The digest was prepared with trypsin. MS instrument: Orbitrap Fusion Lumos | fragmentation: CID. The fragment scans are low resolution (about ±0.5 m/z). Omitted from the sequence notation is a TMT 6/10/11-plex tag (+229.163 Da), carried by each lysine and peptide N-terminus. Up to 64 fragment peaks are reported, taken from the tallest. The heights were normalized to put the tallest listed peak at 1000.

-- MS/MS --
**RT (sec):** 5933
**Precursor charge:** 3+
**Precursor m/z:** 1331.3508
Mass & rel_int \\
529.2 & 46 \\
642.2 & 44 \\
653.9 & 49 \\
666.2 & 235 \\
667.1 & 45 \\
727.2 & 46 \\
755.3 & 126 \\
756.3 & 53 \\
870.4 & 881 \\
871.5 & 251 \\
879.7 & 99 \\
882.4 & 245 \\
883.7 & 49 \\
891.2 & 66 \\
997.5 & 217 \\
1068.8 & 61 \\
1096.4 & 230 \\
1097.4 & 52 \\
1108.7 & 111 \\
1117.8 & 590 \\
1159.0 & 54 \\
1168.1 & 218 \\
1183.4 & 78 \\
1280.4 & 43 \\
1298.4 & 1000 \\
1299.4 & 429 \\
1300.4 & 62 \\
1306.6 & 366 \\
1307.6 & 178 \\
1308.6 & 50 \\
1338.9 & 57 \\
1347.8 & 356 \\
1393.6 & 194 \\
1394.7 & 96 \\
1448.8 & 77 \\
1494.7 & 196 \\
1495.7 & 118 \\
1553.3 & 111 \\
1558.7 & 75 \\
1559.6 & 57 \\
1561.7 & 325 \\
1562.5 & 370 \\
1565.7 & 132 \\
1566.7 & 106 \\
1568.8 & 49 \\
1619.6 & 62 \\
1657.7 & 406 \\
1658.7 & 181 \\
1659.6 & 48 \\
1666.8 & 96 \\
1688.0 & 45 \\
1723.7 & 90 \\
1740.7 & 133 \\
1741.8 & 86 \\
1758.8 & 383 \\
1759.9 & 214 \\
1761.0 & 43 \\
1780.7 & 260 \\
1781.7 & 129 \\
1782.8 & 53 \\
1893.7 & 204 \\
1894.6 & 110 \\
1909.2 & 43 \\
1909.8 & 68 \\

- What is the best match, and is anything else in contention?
  GIQNIDPESDPYVTPGSVLGGTATSPIVDTDHQLLR
Confidence: 99%
Runners-up: n/a

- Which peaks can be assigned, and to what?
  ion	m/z
y4+	529.2
b4+	642.2
y11++	653.9
y5+	666.2
y5+ 13C	667.1
a5+	727.2
b5+	755.3
b5+ 13C	756.3
b6+	870.4
b6+ 13C	871.5
y7+	882.4
y8+	997.5
y21++	1068.8
y9+ or b8+	1096.4
y22-H2O++	1108.7
y22++ or y32+++	1117.8
y23-H2O++	1159.0
y23++	1168.1
b9+	1183.4
b10-H2O+	1280.4
b10+	1298.4
b10+ 13C	1299.4
y11+	1306.6
y11+ 13C	1307.6
y26++	1347.8
y12+	1393.6
y12+ 13C	1394.7
y13+	1494.7
y13+ 13C	1495.7
y30-NH3++ or y30-H2O++	1553.3
b12+	1558.7
b12+ 13C	1559.6
y30++	1561.7
y14+	1565.7
y14+ 13C	1566.7
y31++	1619.6
b13+	1657.7
b13+ 13C	1658.7
y15+	1666.8
y16+	1723.7
b14-H2O+	1740.7
b14-H2O+ 13C	1741.8
b14+	1758.8
b14+ 13C	1759.9
y17+	1780.7
y17+ 13C	1781.7
y18+	1893.7
y18+ 13C	1894.6
b35++	1909.8

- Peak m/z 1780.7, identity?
  At m/z 1780.7 the ion is y17+, which denotes the last 17 residues (GGTATSPIVDTDHQLLR), charge 1+.